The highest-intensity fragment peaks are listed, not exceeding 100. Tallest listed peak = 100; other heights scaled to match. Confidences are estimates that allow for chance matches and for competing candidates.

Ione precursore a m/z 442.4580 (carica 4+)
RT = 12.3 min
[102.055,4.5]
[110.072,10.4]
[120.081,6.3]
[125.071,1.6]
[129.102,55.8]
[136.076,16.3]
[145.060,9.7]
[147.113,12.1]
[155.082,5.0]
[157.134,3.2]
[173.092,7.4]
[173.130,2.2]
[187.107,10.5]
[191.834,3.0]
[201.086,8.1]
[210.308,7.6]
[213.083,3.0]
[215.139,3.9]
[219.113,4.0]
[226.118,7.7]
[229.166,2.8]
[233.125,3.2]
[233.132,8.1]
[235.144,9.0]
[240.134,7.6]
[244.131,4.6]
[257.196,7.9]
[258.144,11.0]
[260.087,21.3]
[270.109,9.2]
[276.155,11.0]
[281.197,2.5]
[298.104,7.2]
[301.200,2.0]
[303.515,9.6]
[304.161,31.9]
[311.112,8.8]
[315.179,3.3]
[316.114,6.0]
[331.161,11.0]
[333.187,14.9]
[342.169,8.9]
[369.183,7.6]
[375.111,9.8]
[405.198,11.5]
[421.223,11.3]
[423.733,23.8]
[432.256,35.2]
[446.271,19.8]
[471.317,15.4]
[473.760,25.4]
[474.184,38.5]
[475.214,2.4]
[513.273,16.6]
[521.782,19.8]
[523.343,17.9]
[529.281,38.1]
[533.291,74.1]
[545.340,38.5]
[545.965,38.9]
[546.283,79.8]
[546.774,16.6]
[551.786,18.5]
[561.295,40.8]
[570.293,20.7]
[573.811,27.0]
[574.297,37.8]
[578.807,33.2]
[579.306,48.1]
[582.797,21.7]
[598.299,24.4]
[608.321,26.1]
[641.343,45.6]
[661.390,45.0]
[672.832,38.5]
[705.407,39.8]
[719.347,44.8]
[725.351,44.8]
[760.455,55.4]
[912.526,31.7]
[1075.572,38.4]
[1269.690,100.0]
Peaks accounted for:
- y4, 533.29
- y1-H2O, 129.10
- y6, 760.46
- y5, 661.39
- b5, 474.18
- y9, 1075.57
- y9-H2O++, 529.28
- y10++, 573.81
- y8++, 473.76
- b3, 260.09
- y1, 147.11
- y3, 405.20
- y2, 276.16
- y2-H2O, 258.14
- b2, 145.06
- internal EAD-H2O, 298.10
- internal EAD, 316.11
- imm. E, 102.06
Best hit: SGDVDM[Oxidation]AEADVKKEEK
Confidence: high, 99%
Modifications: oxidation on M6
Backbone bonds with an ion: 12 of 15
Protein: Uncharacterized protein (CHLRE_03g172950v5, A0A2K3DX78)
Organism: Chlamydomonas reinhardtii
Measured neutral mass: 1765.803 Da
Residues whose order the peaks leave open: S1-G2, V4-D5, A9-D10

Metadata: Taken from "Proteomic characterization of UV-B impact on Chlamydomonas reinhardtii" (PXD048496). The sample was prepared from Chlamydomonas reinhardtii. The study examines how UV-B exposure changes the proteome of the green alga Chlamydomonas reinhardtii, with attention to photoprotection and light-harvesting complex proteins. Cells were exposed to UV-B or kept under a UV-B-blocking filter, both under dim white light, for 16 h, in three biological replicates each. Conditions of this sample: material: cells, membrane-enriched pellet; treatment: control (UV-B blocked); time: 16 h; medium: High Salt Medium. Cleavage enzyme: trypsin. Spectra from Q Exactive HF.